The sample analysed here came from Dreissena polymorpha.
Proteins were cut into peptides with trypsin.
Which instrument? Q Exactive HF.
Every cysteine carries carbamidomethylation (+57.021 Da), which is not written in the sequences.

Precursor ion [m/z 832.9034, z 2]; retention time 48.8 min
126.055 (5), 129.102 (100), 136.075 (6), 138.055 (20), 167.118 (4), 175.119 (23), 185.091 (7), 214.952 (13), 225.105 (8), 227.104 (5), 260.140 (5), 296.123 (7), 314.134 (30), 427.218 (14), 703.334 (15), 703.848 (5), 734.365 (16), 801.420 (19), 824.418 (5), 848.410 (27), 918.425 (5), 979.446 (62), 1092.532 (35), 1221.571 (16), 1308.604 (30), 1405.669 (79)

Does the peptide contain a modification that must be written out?
No, none to report.

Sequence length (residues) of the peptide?
Its length is 14 residues.

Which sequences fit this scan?
KMPSEIMNSELTER (99%)

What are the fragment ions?
ion	m/z
y(1)+	175.12
internal PS	185.09
b(2)+	260.14
internal PSE-H2O	296.12
internal PSE	314.13
internal PSEI	427.22
y(12)++	703.33
y(6)+	734.37
y(7)+	848.41
y(8)+	979.45
y(9)+	1092.53
y(10)+	1221.57
y(11)+	1308.60
y(12)+	1405.67

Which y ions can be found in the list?
y1, y6, y7, y8, y9, y10, y11 and y12.

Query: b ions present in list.
b2.

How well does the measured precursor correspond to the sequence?
By calculation the m/z is 832.9027, which means an error of +0.8 ppm.

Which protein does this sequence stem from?
Peroxidasin (DPMN_039541, A0A9D4CW58), residues 675 to 688; number of other genes with the same peptide: 2.